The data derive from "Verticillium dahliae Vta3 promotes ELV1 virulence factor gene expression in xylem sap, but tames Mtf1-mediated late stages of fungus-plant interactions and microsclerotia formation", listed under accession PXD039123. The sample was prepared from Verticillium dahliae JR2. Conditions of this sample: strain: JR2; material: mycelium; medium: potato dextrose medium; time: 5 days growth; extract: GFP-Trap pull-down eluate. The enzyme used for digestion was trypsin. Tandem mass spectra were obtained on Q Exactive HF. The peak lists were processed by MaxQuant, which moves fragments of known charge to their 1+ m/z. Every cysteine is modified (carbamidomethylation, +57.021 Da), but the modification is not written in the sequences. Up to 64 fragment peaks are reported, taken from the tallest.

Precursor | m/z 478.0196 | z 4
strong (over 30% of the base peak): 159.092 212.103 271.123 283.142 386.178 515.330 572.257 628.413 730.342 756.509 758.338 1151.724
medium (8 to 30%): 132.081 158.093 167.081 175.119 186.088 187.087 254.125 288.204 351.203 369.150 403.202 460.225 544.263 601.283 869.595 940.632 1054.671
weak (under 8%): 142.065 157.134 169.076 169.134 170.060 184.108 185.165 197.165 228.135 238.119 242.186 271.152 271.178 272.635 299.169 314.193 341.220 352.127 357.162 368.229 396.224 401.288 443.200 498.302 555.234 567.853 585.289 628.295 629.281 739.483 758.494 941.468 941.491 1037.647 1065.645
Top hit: NRDWWPNALKLNILR
Estimated probability: 0.99
Alternatives: -
PTMs: none | Elemental formula: C88H137N27O21 | Source protein: Catalase-peroxidase (katG, A0A2J8CR15) | Location: 23-37 | Species: Verticillium dahliae | Order taken from the database: N1-R2
Identified fragments:
y1-NH3 158.093
Imm-W 159.092
y1 175.119
internal PN-CO 184.108
internal NA 186.088
internal PN 212.103
internal LN 228.135
internal LK 242.186
b2-NH3 254.125
b2 271.152
y2-NH3 271.178
internal PNA 283.142
y2 288.204
internal NAL 299.169
internal LNI 341.220
b3-NH3 369.150
b3 386.178
internal PNAL 396.224
y3 401.288
y4-NH3 498.302
y4 515.330
a4 544.263
b4-NH3 555.234
y10-NH3²⁺ 567.853
b4 572.257
y5 628.413
a5 730.342
y6-NH3 739.483
y6 756.509
b5 758.338
y7 869.595
y8 940.632
y9-NH3 1037.647
y9 1054.671
y10 1151.724